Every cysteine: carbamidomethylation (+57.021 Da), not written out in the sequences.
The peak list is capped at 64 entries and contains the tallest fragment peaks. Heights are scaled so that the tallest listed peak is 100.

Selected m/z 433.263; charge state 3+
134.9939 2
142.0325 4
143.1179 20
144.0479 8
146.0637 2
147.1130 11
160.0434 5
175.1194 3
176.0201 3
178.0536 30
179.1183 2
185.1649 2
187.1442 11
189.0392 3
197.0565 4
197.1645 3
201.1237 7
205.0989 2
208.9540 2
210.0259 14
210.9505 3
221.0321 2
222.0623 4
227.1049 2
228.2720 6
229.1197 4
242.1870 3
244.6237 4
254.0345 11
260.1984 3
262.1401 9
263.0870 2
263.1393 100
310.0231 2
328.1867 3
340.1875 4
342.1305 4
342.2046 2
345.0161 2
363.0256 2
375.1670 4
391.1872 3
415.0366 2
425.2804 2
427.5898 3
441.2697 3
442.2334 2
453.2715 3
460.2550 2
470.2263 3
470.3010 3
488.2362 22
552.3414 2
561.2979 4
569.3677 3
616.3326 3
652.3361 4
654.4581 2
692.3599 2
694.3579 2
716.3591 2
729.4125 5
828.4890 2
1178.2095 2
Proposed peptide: KLDIVLKPEDK (prob. 0.99)
PTMs: none
Chemical formula: C59H104N14O18
Explained intensity: 24%
Cleavages seen: 8 of 10
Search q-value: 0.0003
Measured neutral mass: 1296.767 Da
Fragment annotation:
| m/z | ion |
|---|---|
| 147.1130 | y1 |
| 242.1870 | b2 |
| 244.6237 | y4++ |
| 262.1401 | y2 |
| 328.1867 | int DIV |
| 340.1875 | b3-NH3 |
| 342.1305 | int PED |
| 342.2046 | int LDI |
| 391.1872 | y3 |
| 427.5898 | prec-NH3+++ |
| 441.2697 | int LDIV |
| 453.2715 | b4-NH3 |
| 470.2263 | y4-H2O |
| 470.3010 | b4 |
| 488.2362 | y4 |
| 552.3414 | b5-NH3 |
| 569.3677 | b5 |
| 616.3326 | y5 |
| 729.4125 | y6 |
| 828.4890 | y7 |

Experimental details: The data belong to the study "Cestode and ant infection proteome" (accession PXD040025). Sample source (organism): Temnothorax nylanderi. The peptides come from proteins digested with trypsin. MS2 spectra: HCD, acquired on Q Exactive HF.